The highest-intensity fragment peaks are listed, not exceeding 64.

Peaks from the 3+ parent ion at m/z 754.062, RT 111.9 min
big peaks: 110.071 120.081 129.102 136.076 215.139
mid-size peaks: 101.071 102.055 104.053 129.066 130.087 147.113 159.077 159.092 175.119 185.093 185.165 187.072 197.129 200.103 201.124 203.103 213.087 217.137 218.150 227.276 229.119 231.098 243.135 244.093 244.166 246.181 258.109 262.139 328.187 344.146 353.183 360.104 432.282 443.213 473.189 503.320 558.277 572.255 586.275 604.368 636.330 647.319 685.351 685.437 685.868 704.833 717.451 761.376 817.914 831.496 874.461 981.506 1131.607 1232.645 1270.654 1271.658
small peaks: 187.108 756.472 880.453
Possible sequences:
* IEDDIVITETGNENLTASVVK - confident, 99%
Modified residues: none
Chemical formula: C96H162N24O38
Bond coverage: 12 of 20
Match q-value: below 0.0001
Residues the ladder does not order: I1-E2, V6-E9, G11-E13, S18-V19
Marked peaks: {"y(1)": 147.113, "y(2)": 246.181, "y(4)": 432.282, "y(5)": 503.320, "y(6)": 604.368, "y(7)": 717.451, "y(8)": 831.496, "y(11)": 1131.607, "y(12)": 1232.645, "b(2)": 243.135, "b(4)": 473.189, "b(5)": 586.275, "y(1)-H2O": 129.102, "y(1)-NH3": 130.087, "a(2)": 215.139, "a(5)": 558.277, "int. DIV": 328.187, "int. DDI": 344.146, "int. EDD": 360.104, "int. DDIV": 443.213, "imm E": 102.055}

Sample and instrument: The proteins were cleaved with trypsin. Fragmentation technique: HCD.